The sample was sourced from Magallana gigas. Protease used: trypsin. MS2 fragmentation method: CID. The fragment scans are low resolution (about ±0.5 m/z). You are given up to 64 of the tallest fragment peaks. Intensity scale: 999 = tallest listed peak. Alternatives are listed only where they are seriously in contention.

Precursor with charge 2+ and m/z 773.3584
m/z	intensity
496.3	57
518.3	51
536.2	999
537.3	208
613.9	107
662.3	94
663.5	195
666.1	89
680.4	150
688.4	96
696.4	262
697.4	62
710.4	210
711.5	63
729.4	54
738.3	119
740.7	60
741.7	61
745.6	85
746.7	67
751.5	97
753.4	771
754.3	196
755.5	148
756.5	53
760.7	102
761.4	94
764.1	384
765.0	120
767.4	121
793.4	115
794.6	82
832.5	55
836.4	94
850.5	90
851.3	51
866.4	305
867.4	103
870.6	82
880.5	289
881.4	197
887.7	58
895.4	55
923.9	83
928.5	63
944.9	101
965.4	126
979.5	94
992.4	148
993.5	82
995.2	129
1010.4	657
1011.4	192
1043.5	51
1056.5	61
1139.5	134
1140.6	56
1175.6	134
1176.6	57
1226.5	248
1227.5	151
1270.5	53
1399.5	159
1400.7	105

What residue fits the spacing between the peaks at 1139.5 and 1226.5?
The residue matching the gap of 87.0 is serine (S), residue mass 87.0.

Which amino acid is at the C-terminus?
K = lysine.

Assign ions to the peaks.
536.2 → y4
696.4 → y5
753.4 → y6
866.4 → y7
965.4 → y8
1139.5 → y9
1226.5 → y10
613.9 → y10^2
663.5 → y11^2
680.4 → b6
793.4 → b7
850.5 → b8
1010.4 → b9
1270.5 → b11
1399.5 → b12
518.3 → y4-H2O
662.3 → b6-H2O
832.5 → b8-H2O
992.4 → b9-H2O
764.1 → precursor-H2O^2
537.3 → y4 13C
697.4 → y5 13C
754.3 → y6 13C
851.3 → b8 13C
867.4 → y7 13C
993.5 → b9-H2O 13C
1011.4 → b9 13C
1140.6 → y9 13C
1227.5 → y10 13C
1400.7 → b12 13C

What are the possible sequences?
GYVSC(pam)VLGC(cam)PYEK
Confidence in the match: high, 90%

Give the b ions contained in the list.
b6, b7, b8, b9, b11 and b12.

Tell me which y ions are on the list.
y4, y5, y6, y7, y8, y9, y10 and y11.

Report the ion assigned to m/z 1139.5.
At m/z 1139.5: y9, corresponding to the last 9 residues (CVLGCPYEK), charge 1+.

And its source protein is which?
hydroxymethylglutaryl-CoA lyase (A0A8W8N611), residues 167 to 179; number of other genes with the same peptide: 3.